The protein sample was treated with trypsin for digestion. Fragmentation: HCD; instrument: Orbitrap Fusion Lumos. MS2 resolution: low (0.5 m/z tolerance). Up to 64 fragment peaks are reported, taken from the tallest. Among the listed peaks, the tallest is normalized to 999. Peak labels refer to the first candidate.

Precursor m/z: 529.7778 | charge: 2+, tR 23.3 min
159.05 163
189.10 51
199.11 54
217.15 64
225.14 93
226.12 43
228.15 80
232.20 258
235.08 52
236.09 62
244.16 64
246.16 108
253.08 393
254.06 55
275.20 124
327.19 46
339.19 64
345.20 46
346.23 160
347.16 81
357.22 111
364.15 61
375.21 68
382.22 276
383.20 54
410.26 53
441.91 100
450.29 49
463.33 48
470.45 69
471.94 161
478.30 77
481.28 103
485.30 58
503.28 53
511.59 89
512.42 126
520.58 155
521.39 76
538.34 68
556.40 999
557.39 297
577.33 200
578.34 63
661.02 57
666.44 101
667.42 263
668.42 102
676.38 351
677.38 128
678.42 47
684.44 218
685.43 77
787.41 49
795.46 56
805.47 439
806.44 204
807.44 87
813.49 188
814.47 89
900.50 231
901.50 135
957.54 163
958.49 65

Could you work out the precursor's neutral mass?
1057.541 Da; that is (m/z − 1.00728) times 2.

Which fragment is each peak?
y3: 275.20
y4: 346.23
y6: 556.40
y7: 684.44
y8: 813.49
y9: 900.50
y10: 957.54
b2: 159.05
b3: 246.16
b4: 375.21
b5: 503.28
y6-H2O: 538.34
y7-H2O: 666.44
y7-NH3: 667.42
y8-H2O: 795.46
y9-H2O(2+): 441.91
b3-H2O: 228.15
b4-H2O: 357.22
b5-H2O: 485.30
y6+i: 557.39
y7-NH3+i: 668.42
y8+i: 814.47
y9+i: 901.50
y10+i: 958.49

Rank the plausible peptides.
* TGSEQPLAGAK (99%)

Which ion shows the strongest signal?
The ion y6 accounts for m/z 556.40: the last 6 residues (PLAGAK), charge 1+.

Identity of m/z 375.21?
The signal at m/z 375.21 corresponds to b4, namely the first 4 residues (TGSE), charge 1+.

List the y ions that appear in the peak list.
y3, y4, y6, y7, y8, y9 and y10.

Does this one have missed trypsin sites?
Count: 0.